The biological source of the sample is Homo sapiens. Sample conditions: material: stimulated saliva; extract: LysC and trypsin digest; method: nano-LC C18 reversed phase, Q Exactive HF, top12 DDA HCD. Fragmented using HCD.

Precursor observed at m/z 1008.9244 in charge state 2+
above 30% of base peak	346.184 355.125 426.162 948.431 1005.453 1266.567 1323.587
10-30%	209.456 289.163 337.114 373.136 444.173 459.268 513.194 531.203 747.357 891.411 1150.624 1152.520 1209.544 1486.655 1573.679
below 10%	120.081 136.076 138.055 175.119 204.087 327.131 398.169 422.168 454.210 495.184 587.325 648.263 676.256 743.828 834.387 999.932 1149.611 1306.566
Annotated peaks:
175.12,y1 +R
289.16,y3 +GG
346.18,y4 +G
459.27,y5 +L
587.33,y6 +Q
747.36,y7 +C(cam)
834.39,y8 +S
891.41,y9 +G
948.43,y10 +G
1005.45,y11 +G
1152.52,y12 +F
1209.54,y13 +G
1266.57,y14 +G
1323.59,y15 +G
1486.66,y16 +Y
743.83,y16++
1573.68,y17 +S
373.14,b4
444.17,b5 +A
531.20,b6 +S
1306.57,y15-NH3
355.13,b4-H2O
426.16,b5-H2O
513.19,b6-H2O
676.26,b7-H2O
120.08,imm. F
136.08,imm. Y
Match: (pyro)-QSSSASYGGGFGGGSC(cam)QLGGGR
Match confidence: secure, 99%
Competing matches: nothing close
Calculated mass: 2015.8392 Da; Error: -2.4 ppm; Source protein: Keratin, type I cytoskeletal 13 (KRT13, P13646); Residues: 6-27; Protein's organism: Homo sapiens; Neutral mass: 2015.834 Da; Stretches of unproven order: Q1-S4